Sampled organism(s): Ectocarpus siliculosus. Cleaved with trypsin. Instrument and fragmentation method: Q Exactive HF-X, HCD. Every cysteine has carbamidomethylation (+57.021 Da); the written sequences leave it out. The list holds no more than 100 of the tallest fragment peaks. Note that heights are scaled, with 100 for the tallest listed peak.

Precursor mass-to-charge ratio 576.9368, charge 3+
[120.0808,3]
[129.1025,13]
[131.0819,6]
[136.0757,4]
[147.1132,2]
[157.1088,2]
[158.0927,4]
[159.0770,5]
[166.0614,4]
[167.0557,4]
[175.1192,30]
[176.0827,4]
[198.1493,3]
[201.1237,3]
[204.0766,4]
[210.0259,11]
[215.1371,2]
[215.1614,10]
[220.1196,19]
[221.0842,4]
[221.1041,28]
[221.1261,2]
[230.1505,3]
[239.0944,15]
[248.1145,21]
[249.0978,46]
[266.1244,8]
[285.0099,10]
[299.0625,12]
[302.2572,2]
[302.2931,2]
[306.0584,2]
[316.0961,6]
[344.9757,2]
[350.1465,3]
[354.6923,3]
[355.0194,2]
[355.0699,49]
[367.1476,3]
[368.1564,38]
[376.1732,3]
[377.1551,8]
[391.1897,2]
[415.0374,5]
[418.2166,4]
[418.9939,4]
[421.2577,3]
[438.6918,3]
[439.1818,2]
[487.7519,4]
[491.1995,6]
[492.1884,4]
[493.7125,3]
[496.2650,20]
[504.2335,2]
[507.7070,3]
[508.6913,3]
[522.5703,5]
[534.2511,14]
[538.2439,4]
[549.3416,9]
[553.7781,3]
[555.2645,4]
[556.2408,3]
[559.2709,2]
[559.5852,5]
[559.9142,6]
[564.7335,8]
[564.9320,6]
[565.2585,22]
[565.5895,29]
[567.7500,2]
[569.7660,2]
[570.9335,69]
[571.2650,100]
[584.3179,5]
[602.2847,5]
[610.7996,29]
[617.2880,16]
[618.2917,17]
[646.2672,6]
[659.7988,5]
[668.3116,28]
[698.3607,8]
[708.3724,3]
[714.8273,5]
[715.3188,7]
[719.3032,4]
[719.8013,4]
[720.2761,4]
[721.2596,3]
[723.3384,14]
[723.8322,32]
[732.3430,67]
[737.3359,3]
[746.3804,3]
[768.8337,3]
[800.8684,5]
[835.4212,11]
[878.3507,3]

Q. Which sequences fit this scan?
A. QHQDNDRHNYFVR
Confidence in the match: very strong
Not ruled out: none found

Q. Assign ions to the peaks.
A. p-NH3+++ (571.2650), p-H2O+++ (570.9335), y11++ (732.3430), b2-NH3 (249.0978), y11-NH3++ (723.8322), y1 (175.1192), y9++ (610.7996), y10++ (668.3116), b2-H2O (248.1145), y7++ (496.2650), y12+++ (534.2511), y11-H2O++ (723.3384), y6 (835.4212), b2 (266.1244), b9-NH3++ (564.7335), y5 (698.3607), b3-NH3 (377.1551), b4-H2O (491.1995), b10-NH3++ (646.2672), y12++ (800.8684), y9-NH3++ (602.2847), y4 (584.3179), y10-NH3++ (659.7988), y6++ (418.2166), b4-NH3 (492.1884), b11-NH3++ (719.8013), b11-H2O++ (719.3032), imm. Y (136.0757), y1-NH3 (158.0927), b6-H2O (720.2761), y7-NH3++ (487.7519), y8++ (553.7781), imm. F (120.0808), b12-H2O++ (768.8337), y3 (421.2577), b7-H2O++ (438.6918), b8-NH3++ (507.7070), b6-NH3 (721.2596), b3-H2O (376.1732), b7-NH3++ (439.1818), y1-H2O (157.1088)